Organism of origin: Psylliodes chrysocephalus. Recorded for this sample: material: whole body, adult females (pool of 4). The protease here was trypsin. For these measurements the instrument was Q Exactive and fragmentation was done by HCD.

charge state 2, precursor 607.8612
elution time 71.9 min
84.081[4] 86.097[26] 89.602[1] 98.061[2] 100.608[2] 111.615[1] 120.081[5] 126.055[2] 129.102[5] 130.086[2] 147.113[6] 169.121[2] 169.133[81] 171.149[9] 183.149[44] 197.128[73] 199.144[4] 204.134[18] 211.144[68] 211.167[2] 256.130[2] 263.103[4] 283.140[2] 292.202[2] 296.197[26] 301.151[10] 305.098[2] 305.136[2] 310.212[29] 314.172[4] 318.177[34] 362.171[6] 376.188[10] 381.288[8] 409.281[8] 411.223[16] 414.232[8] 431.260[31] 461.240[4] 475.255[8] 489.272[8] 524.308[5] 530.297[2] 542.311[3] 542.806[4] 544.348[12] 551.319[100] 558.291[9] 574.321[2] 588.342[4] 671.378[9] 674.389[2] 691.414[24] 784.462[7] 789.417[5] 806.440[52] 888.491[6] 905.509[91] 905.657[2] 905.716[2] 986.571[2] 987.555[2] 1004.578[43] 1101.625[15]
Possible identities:
  LPVVDFILNGK (99%)
Formula: C58H95N13O15
Calculated monoisotopic mass: 1213.7071 Da
Mass error: +0.6 ppm
Matched intensity: 96%
Bonds covered: 10 of 10
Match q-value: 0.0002
Species: Psylliodes chrysocephalus
Observed mass: 1213.708 Da
Peak assignments:
* 551.32 = y10^2+
* 905.51 = y8
* 169.13 = internal PV-CO
* 197.13 = internal PV
* 211.14 = b2
* 806.44 = y7
* 183.15 = a2
* 1004.58 = y9
* 318.18 = y3
* 431.26 = y4
* 310.21 = b3
* 86.10 = imm(L/I)
* 296.20 = internal PVV
* 691.41 = y6
* 204.13 = y2
* 411.22 = internal PVVD
* 1101.63 = y10
* 544.35 = y5
* 301.15 = y3-NH3
* 376.19 = internal DFI
* 671.38 = b6
* 171.15 = internal VV-CO
* 558.29 = internal PVVDF
* 489.27 = internal DFIL
* 414.23 = y4-NH3
* 409.28 = b4
* 475.26 = internal VDFI
* 381.29 = a4
* 784.46 = b7
* 362.17 = internal VDF
* 147.11 = y1
* 129.10 = y1-H2O
* 524.31 = b5
* 120.08 = imm(F)
* 789.42 = y7-NH3
* 542.81 = y10-NH3^2+
* 199.14 = internal VV
* 461.24 = internal VVDF
* 84.08 = imm(K-NH3)
* 263.10 = internal DF
* 314.17 = internal VVD
* 542.31 = y10-H2O^2+
* 987.56 = y9-NH3
* 130.09 = y1-NH3
* 292.20 = b3-H2O
* 674.39 = y6-NH3
* 986.57 = y9-H2O